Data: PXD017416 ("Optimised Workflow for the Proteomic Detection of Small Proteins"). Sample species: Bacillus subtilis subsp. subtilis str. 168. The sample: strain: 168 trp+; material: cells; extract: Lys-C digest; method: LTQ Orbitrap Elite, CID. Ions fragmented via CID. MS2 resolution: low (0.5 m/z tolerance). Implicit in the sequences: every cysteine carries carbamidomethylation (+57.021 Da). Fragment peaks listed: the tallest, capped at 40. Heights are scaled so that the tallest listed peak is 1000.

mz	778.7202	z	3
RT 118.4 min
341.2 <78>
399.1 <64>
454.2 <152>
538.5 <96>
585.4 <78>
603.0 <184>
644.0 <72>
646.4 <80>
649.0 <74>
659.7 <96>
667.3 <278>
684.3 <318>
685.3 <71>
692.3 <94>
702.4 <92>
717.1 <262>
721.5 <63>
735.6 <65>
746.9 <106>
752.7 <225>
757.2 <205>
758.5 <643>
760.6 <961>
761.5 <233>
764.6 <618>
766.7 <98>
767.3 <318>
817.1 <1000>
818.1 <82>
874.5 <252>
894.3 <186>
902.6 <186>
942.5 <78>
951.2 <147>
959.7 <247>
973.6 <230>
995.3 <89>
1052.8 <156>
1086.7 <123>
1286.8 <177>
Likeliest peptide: ETDANK[Carbamyl]LSDIEQRVSESIEK (good, 85%)
Modified residues: carbamylation on K6; Calculated monoisotopic mass: 2333.1347 Da; Precursor error: +1.8 ppm; Matched intensity: 50%; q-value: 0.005; Protein: Acetoin:2,6-dichlorophenolindophenol oxidoreductase subunit alpha (acoA, O31404); Location: 285-304; Species: Bacillus subtilis; Residues whose order the peaks leave open: E1-T2, Q12-V14, S15-S17, I18-K20
Annotation:
y6+: 692.3
y9++: 538.5
y10++: 603.0
y11++: 659.7
y12++: 717.1
y13++: 760.6
y14++: 817.1
y15++: 902.6
y16++: 959.7
y17++: 995.3
y18++: 1052.8
b6+: 702.4
b17++: 973.6
b4-H2O+: 399.1
b6-H2O+: 684.3
a8+: 874.5